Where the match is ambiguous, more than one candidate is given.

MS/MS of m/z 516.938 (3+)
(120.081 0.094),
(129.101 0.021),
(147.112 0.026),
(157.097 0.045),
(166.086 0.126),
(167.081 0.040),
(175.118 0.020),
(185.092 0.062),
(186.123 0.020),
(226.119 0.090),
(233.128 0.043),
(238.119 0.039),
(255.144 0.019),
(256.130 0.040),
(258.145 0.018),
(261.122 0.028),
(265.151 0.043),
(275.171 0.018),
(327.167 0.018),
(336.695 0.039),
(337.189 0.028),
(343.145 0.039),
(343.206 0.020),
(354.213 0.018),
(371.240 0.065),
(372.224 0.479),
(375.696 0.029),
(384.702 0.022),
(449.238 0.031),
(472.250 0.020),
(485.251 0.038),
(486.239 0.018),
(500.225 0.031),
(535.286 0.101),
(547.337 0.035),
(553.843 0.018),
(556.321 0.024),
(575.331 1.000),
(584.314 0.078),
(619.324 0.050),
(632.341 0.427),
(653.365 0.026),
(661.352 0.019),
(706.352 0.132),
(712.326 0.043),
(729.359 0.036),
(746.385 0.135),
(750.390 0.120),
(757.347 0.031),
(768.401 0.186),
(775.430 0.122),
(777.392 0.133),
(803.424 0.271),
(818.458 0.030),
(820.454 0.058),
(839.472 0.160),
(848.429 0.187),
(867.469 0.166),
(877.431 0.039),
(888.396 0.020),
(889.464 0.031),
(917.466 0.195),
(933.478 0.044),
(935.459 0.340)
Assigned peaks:
147.112	y(1) +K
275.171	y(2) +Q
372.224	y(3) +P
535.286	y(4) +Y
632.341	y(5) +P
746.385	y(6) +N
877.431	y(7) +M
371.240	b(3) +RTL
186.123	b(3)^2
575.331	b(5) +FG
336.695	b(6)^2 +P
803.424	b(7) +M
917.466	b(8) +N
129.101	y(1)-H2O
258.145	y(2)-NH3
729.359	y(6)-NH3
354.213	b(3)-NH3
547.337	a(5)
775.430	a(7)
226.119	internal-PQ
233.128	internal-PY-CO
261.122	internal-PY
343.145	internal-PMN
120.081	imm(F)
Proposed sequence: RTLFGPMNPYPQK [firm, 99%]
Matched intensity: 57%
Cleavages seen: 9 of 12
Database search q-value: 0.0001

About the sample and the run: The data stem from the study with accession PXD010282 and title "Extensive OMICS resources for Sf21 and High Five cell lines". The study's record names Spodoptera frugiperda and Trichoplusia ni. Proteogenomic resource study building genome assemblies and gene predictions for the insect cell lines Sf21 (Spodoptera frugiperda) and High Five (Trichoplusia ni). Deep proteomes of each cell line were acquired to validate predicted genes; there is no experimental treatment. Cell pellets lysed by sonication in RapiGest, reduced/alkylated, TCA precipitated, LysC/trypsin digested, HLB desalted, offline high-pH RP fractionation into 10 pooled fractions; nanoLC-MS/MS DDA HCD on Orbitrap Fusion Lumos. Recorded for this sample: strain: High Five; material: cells; extract: tryptic peptides, high pH reversed-phase prefractionated; method: MaxQuant Andromeda peak list, HCD FTMS. The sample was digested using trypsin. Peaks come from MaxQuant's processed lists, in which most multiply charged fragments are given as 1+.